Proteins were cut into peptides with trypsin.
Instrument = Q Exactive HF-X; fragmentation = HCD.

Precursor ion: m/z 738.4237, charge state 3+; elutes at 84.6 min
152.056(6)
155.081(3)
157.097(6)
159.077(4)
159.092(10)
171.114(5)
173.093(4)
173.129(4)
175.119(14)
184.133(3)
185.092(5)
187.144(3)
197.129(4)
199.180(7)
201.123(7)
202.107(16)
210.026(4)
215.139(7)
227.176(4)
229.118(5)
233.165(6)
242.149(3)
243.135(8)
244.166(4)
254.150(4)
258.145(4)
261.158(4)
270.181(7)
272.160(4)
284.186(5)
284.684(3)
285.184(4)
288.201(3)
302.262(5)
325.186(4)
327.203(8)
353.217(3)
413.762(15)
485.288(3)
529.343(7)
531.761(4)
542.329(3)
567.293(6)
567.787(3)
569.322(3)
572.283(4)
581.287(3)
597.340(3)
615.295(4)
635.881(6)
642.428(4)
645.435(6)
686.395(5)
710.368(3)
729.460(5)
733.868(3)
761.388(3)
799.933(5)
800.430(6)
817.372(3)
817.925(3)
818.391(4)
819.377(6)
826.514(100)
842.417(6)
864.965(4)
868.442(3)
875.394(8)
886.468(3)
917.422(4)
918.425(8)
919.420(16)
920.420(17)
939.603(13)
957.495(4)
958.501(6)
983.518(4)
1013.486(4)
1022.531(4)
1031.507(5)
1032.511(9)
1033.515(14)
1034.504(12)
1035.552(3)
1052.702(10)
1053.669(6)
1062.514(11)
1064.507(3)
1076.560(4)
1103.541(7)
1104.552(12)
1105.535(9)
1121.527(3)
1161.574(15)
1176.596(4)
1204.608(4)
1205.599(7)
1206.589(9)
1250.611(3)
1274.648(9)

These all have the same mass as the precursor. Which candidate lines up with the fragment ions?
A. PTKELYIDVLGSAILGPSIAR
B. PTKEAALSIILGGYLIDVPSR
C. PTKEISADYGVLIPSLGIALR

Result: C, PTKEISADYGVLIPSLGIALR. Tally of matched b and y ions: 5 for A, 4 for B and 17 for C.

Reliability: 0.99
Annotation: 171.11 is a2, 175.12 is y1, 242.15 is internal GIA, 254.15 is internal ISA-H2O, 258.15 is internal SLG, 270.18 is internal GVL, 272.16 is internal ISA, 288.20 is y2, 327.20 is b3, 413.76 is y8++, 529.34 is y5, 531.76 is b10++, 569.32 is b5, 572.28 is b11-H2O++, 581.29 is b11++, 642.43 is y6, 710.37 is b7-NH3, 729.46 is y7, 826.51 is y8, 842.42 is b8, 939.60 is y9, 1052.70 is y10, 1062.51 is b10, 1161.57 is b11, 1274.65 is b12